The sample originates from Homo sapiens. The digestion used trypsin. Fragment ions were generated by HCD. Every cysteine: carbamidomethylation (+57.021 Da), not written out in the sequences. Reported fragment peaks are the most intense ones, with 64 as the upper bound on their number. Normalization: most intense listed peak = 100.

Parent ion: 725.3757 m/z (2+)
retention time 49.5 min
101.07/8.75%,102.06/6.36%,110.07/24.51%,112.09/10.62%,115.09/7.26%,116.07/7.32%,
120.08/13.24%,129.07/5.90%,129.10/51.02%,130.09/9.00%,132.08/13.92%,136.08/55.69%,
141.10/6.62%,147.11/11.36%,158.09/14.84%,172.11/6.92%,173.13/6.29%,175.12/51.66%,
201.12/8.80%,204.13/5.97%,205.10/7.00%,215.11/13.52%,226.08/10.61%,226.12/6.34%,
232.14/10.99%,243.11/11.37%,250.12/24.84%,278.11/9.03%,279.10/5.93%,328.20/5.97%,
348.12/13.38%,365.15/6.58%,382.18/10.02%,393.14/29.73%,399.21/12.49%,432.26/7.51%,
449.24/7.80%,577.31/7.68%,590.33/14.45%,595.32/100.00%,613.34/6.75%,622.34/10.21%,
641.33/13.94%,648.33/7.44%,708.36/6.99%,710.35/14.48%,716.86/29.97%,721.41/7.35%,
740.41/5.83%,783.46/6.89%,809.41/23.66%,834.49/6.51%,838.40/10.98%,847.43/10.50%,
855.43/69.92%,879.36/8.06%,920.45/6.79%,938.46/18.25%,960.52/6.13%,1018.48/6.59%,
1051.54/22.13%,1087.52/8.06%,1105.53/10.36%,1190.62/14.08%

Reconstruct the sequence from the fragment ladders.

The precursor, m/z 725.3757 with charge state 2+, has neutral mass 1448.737 Da.

y ladder as read from the C-terminus, with water plus a proton (19.018) as the base:
y1 175.12: +156.10 = R
y2 232.14: +57.02 = G
y4 432.26: +200.12 = possibly L/I + S, or T + V (order not shown)
y5 595.32: +163.06 = Y
y6 710.35: +115.03 = D
y7 809.41: +99.06 = V
y8 938.46: +129.05 = E
y9 1051.54: +113.08 = L/I
From the final y ion to the whole peptide (MH+): 398.20 = a gap of unknown composition

Reading from the N-terminal end, the b series starts at a proton (1.007):
b2 243.11: +242.10 = possibly N + Q (order not shown)
b3 399.21: +156.10 = R
b5 641.33: +242.12 = possibly E + L/I, or K + N, or N + Q (order not shown)
b6 740.41: +99.08 = V
b7 855.43: +115.02 = D
b9 1105.53: +250.10 = possibly S + Y (order not shown)
The whole peptide (MH+ - H2O) lies 326.20 above the last b ion, matching a gap of unknown composition

Between the cleavages of b 1105.53 and y 432.26, by the precursor mass: 87.04 = S
Between the cleavages of b 1105.53 and y 232.14, by the precursor mass: 113.08 = L/I

Reading, N- to C-terminus: {242.10}RLEVDYSLGR (unresolved stretches are given as masses). I and L are not distinguished.

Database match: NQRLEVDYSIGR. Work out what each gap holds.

Gap 242.10 -> NQ (242.102)
Calculated mass 1448.737 Da; observed 1448.737 Da.

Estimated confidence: very strong
Fragment annotation: 101.07 -> imm Q | 102.06 -> imm E | 112.09 -> imm R-NH3 | 136.08 -> imm Y | 158.09 -> y1-NH3 | 173.13 -> SI-CO internal | 175.12 -> y1 | 201.12 -> SI internal | 215.11 -> a2 | 226.08 -> b2-NH3 | 232.14 -> y2 | 243.11 -> b2 | 279.10 -> DY internal | 328.20 -> y3-NH3 | 382.18 -> b3-NH3 | 399.21 -> b3 | 432.26 -> y4 | 577.31 -> y5-H2O | 595.32 -> y5 | 613.34 -> a5 | 641.33 -> b5 | 710.35 -> y6 | 716.86 -> prec-NH3²⁺ | 740.41 -> b6 | 809.41 -> y7 | 838.40 -> b7-NH3 | 855.43 -> b7 | 920.45 -> y8-H2O | 938.46 -> y8 | 1051.54 -> y9 | 1087.52 -> b9-H2O | 1105.53 -> b9 | 1190.62 -> y10-NH3